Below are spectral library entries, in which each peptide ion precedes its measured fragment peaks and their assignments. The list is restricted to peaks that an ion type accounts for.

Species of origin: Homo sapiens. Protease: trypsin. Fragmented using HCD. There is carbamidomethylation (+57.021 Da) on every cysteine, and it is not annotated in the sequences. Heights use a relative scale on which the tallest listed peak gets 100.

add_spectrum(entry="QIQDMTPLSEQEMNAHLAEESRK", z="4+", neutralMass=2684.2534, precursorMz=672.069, ions={101.071: (28, "a1+"), 110.071: (16, "imm. H"), 183.148: (38, "int PL-CO"), 211.143: (16, "int PL"), 214.154: (22, "a2+"), 217.081: (16, "int SE"), 242.149: (22, "b2+"), 353.180: (15, "b3-NH3+"), 468.208: (26, "b4-NH3+"), 485.238: (18, "b4+"), 643.316: (38, "y11++"), 656.984: (33, "y17+++"), 657.318: (49, "y17+++ isotope"), 699.312: (62, "b6-H2O+"), 707.837: (45, "y12++"), 717.319: (46, "b6+"), 719.366: (37, "y6+"), 763.355: (46, "y13-NH3++"), 771.866: (43, "y13++"), 832.447: (25, "y7+"), 836.385: (30, "y14++"), 871.393: (24, "y15-NH3++"), 879.904: (100, "y15++"), 936.442: (19, "y16++"), 969.508: (15, "y8+"), 984.971: (34, "y17++")})
Estimated confidence: 99%

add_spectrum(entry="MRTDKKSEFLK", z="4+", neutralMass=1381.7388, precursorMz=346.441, ions={120.081: (53, "imm. F"), 129.102: (100, "y1-H2O+"), 130.086: (58, "y1-NH3+"), 147.113: (62, "y1+"), 217.082: (10, "int TD"), 260.197: (34, "y2+"), 271.122: (20, "b2-NH3+"), 293.848: (11, "y7+++"), 341.939: (28, "precursor-H2O++++"), 342.188: (21, "precursor-NH3++++"), 373.183: (22, "int RTD"), 380.710: (12, "b6++"), 407.266: (33, "y3+"), 417.905: (22, "y10+++"), 440.268: (19, "y7++"), 479.742: (11, "b8-H2O++"), 488.749: (11, "b8++"), 489.253: (13, "b8++ isotope"), 504.224: (52, "b4+"), 562.282: (58, "b9++"), 623.338: (19, "y5+"), 632.321: (15, "b5+")})
Estimated confidence: 99%

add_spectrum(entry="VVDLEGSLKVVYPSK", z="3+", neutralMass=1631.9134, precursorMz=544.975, ions={129.102: (28, "y1-H2O+"), 136.075: (31, "imm. Y"), 147.112: (12, "y1+"), 171.148: (100, "a2+"), 199.143: (26, "b2+"), 331.195: (48, "y3+"), 494.258: (16, "y4+"), 603.838: (14, "y11++"), 660.381: (17, "y12++"), 717.892: (87, "y13++"), 767.425: (23, "y14++"), 767.927: (26, "y14++ isotope"), 941.526: (14, "b9+"), 1077.622: (14, "y10+")})
Estimated confidence: 99%

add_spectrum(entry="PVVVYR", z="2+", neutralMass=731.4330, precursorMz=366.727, ions={136.077: (4, "imm. Y"), 158.094: (3, "y1-NH3+"), 169.135: (61, "a2+"), 171.151: (3, "int VV-CO"), 175.120: (14, "y1+"), 197.130: (23, "b2+"), 199.146: (4, "int VV"), 235.146: (1, "int VY-CO"), 263.142: (1, "int VY"), 296.199: (3, "b3+"), 298.214: (1, "int VVV"), 321.158: (13, "y2-NH3+"), 338.184: (5, "y2+"), 420.227: (3, "y3-NH3+"), 437.254: (20, "y3+"), 519.298: (2, "y4-NH3+"), 536.324: (100, "y4+"), 618.366: (1, "y5-NH3+"), 635.393: (50, "y5+")})
Estimated confidence: 99%